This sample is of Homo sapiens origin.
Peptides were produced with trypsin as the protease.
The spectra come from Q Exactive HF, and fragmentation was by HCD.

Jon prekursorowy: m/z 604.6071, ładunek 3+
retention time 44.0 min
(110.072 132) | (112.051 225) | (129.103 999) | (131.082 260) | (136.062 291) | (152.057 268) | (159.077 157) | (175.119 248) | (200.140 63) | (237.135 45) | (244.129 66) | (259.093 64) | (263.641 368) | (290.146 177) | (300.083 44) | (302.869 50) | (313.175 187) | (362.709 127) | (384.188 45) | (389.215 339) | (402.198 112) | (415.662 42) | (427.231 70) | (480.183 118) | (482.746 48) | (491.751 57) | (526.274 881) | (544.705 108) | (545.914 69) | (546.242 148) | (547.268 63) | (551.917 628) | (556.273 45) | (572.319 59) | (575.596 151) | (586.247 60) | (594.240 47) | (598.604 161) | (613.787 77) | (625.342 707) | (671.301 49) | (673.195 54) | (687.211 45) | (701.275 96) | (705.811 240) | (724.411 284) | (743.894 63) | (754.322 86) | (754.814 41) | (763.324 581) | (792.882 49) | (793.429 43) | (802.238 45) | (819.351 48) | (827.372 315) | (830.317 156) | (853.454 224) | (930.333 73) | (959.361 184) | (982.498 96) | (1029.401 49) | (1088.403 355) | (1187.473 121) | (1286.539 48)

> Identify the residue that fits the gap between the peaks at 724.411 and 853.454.
Gap of 129.043 observed, consistent with residue mass 129.043 for glutamate (E).

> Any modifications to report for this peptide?
Yes, modified as follows: dehydration on S5.

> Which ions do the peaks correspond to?
175.119 y1 | 290.146 y2 | 389.215 y3 | 526.274 y4 | 263.641 y4++ | 625.342 y5 | 313.175 y5++ | 724.411 y6 | 362.709 y6++ | 853.454 y7 | 427.231 y7++ | 982.498 y8 | 491.751 y8++ | 556.273 y9++ | 613.787 y10++ | 671.301 y11++ | 705.811 y12++ | 763.324 y13++ | 827.372 y14++ | 551.917 y14+++ | 575.596 y15+++ | 159.077 b2 | 402.198 b4 | 586.247 b6 | 701.275 b7 | 830.317 b8 | 415.662 b8++ | 959.361 b9 | 480.183 b9++ | 1088.403 b10 | 544.705 b10++ | 1187.473 b11 | 594.240 b11++ | 1286.539 b12 | 819.351 b15++ | 482.746 y8-H2O++ | 547.268 y9-H2O++ | 754.322 y13-H2O++ | 754.814 y13-NH3++ | 384.188 b4-H2O | 131.082 a2 | 598.604 parent-H2O+++ | 200.140 int(AK) | 237.135 int(VH) | 244.129 int(KD) | 259.093 int(EE) | 300.083 int(DS[-18.0106]D) | 110.072 H immonium

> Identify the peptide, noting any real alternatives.
SAKDS[-18.0106]DDEEEVVHVDR
ID confidence: fairly confident